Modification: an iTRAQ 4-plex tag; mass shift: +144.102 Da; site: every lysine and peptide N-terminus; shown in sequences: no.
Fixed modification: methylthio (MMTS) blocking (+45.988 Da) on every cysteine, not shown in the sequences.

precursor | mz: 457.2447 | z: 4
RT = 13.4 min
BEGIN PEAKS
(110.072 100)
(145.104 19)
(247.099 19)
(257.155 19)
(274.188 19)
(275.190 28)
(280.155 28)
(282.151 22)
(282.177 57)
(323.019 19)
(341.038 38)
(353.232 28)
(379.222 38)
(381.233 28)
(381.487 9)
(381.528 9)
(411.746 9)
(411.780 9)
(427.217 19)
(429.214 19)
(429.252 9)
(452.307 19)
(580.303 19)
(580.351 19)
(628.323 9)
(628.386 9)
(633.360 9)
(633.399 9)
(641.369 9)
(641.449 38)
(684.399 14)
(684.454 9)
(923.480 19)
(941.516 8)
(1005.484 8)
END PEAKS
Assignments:
* 274.188 = y2
* 1005.484 = y9
* 381.528 = y10³⁺
* 282.177 = b1
* 381.233 = b2
* 684.399 = b5
* 257.155 = y2-NH3
* 941.516 = y9-CH4SO
* 353.232 = a2
* 452.307 = a3
* 110.072 = immonium H
Proposed peptides:
1. HVVFGHVVDGM(+15.99)DVVR 90%
Modifications: oxidation on M11; Calculated mass: 1824.9427 Da; Precursor mass error: +3.8 ppm; Explained intensity: 42%; Backbone bonds with an ion: 5 of 14; Source protein: Peptidyl-prolyl cis-trans isomerase (COLO4_23102, A0A1R3IIA5); Location: 207-221; Protein's organism: Corchorus olitorius; Neutral mass: 1824.950 Da

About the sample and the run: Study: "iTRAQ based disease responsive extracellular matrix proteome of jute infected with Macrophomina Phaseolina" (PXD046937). The biological material was derived from Corchorus olitorius. ECM proteins extracted with CaCl2 buffer from seedlings, acetone washed, trypsin digested, iTRAQ 4-plex labelled, pooled, SCX fractionated into 8 fractions, nanoLC-MS/MS on TripleTOF 6600 in IDA mode. Recorded for this sample: run type: fraction series; material: seedling extracellular matrix; extract: CaCl2-extracted cell wall proteins; itraq mix: uninfected control (114), Macrophomina phaseolina infected 24 h (115), 48 h (116), 96 h (117); fraction: SCX fraction 5. Digest: trypsin. MS/MS acquired on TripleTOF 6600.